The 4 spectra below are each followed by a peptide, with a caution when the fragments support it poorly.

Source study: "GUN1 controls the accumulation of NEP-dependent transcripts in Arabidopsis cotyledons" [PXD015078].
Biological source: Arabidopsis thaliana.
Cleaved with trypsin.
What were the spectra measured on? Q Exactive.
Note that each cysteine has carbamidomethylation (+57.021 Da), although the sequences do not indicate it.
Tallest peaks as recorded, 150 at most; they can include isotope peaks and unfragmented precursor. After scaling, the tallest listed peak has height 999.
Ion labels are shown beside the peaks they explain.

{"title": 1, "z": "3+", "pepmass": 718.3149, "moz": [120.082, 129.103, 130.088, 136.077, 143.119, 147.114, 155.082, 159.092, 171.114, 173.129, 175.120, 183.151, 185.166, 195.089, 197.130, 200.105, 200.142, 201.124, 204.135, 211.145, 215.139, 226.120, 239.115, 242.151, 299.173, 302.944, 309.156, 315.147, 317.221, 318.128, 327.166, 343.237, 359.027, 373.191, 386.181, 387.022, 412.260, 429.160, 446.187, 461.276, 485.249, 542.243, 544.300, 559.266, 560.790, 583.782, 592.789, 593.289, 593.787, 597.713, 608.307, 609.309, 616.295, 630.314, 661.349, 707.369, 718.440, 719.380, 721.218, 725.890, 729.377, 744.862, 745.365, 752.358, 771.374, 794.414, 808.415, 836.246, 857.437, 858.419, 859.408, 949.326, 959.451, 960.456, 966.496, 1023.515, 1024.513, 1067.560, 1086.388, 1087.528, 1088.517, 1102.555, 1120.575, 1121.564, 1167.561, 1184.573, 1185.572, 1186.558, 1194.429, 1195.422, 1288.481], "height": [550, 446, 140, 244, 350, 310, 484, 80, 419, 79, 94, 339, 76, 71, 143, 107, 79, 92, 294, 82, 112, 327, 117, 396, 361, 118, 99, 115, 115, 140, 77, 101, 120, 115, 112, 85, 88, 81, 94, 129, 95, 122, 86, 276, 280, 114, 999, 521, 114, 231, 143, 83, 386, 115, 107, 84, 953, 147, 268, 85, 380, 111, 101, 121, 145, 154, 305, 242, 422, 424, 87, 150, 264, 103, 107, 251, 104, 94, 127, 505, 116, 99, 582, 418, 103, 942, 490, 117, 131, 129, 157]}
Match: unknown

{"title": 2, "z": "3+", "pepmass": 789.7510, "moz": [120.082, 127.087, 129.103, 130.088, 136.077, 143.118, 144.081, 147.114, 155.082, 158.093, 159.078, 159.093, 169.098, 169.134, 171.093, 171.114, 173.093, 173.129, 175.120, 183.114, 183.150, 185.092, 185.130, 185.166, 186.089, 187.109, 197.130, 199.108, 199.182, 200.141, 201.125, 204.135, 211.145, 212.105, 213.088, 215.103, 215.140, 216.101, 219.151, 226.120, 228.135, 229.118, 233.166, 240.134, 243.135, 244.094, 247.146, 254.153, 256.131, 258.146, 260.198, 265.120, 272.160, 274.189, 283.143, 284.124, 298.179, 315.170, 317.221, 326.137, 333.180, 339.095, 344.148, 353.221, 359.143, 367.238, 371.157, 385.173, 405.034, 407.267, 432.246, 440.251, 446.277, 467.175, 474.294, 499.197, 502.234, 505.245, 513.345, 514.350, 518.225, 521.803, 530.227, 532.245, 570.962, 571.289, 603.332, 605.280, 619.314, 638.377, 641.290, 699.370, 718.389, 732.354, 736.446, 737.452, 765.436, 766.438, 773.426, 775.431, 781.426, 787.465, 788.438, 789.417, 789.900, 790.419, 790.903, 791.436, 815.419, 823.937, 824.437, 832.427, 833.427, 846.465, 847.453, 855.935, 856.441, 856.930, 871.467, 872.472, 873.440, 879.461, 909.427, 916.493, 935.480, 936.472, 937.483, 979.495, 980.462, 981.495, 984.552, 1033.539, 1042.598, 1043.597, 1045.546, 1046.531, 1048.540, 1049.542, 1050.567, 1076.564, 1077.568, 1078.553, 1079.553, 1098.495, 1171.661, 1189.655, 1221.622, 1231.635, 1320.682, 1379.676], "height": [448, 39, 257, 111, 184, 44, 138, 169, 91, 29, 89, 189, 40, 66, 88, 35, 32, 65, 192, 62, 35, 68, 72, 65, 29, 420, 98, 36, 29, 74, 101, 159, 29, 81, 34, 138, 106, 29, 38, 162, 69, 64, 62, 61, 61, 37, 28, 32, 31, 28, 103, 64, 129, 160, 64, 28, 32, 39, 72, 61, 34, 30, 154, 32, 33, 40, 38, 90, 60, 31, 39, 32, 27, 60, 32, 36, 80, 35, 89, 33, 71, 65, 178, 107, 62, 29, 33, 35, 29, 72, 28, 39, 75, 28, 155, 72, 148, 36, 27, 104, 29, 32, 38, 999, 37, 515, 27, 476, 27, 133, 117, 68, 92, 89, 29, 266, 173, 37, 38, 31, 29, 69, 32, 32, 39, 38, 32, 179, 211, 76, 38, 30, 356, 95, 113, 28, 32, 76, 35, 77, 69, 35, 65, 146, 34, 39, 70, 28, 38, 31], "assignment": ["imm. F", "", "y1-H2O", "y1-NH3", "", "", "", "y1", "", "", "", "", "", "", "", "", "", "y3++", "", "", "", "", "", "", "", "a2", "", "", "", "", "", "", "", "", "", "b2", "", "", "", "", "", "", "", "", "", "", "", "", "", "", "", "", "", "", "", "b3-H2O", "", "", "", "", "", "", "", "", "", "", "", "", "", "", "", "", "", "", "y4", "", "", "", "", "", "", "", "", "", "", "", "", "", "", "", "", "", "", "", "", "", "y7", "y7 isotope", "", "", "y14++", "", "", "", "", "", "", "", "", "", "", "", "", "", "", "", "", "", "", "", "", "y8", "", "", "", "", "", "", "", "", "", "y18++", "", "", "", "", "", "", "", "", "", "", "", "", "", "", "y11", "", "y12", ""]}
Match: DVSDFLEIKVENVNPGHEVVK
Confidence: 35%

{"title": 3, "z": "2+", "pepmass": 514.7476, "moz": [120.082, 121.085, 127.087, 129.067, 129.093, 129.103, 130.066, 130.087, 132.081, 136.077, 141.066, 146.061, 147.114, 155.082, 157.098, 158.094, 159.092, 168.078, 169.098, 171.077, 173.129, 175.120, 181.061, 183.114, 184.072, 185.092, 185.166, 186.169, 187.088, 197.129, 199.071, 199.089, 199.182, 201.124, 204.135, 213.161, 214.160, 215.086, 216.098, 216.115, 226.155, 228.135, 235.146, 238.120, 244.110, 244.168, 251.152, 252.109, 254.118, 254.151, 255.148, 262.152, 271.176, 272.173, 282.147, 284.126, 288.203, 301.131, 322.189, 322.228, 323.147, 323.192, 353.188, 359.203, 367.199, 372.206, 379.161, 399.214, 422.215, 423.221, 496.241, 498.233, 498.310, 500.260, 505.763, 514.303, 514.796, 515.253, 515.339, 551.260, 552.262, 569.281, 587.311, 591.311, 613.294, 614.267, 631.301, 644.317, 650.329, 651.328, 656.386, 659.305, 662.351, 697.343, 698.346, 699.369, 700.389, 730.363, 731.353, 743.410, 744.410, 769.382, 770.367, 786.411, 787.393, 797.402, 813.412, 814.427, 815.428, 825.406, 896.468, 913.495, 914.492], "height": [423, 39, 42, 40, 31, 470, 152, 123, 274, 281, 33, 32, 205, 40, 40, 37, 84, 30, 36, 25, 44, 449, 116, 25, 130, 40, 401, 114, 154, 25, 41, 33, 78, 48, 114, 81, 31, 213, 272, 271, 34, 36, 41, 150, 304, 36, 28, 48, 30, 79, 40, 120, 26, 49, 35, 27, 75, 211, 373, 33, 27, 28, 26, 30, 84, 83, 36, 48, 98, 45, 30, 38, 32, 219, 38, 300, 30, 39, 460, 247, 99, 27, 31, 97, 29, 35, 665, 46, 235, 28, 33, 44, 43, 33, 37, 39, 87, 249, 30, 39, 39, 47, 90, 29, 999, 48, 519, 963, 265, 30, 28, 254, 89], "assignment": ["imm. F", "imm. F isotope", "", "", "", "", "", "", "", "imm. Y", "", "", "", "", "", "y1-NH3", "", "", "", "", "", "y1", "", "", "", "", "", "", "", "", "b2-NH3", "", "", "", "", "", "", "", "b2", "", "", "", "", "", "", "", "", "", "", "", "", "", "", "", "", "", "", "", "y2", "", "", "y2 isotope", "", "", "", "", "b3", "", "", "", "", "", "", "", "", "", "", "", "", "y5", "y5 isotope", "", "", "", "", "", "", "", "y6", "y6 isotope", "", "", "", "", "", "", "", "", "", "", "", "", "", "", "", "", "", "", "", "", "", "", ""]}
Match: SQYVGGDFR
Confidence: 40%

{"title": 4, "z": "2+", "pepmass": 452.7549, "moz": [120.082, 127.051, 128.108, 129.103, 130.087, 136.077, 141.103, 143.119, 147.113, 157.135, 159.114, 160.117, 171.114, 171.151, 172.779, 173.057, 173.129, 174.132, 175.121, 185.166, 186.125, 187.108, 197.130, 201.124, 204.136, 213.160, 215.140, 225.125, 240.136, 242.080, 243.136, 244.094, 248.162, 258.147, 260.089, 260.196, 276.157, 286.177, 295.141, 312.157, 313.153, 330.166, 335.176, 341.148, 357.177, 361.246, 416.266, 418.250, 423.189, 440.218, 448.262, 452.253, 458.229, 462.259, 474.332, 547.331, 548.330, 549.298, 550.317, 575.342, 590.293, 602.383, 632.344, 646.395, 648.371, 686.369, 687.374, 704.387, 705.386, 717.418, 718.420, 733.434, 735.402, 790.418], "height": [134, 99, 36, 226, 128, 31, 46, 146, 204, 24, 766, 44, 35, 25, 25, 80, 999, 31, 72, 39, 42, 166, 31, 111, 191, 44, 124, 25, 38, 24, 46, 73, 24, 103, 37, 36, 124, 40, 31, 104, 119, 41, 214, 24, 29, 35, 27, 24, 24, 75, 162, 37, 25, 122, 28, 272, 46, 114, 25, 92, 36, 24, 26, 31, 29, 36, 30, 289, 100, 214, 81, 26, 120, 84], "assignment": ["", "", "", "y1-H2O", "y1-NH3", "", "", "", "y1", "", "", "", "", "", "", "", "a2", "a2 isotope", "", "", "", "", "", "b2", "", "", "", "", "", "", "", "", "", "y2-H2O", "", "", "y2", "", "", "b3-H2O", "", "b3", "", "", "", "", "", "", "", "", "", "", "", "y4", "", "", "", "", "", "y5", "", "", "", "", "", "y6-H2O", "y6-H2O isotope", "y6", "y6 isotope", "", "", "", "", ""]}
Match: SIEISVEK
Confidence: 80%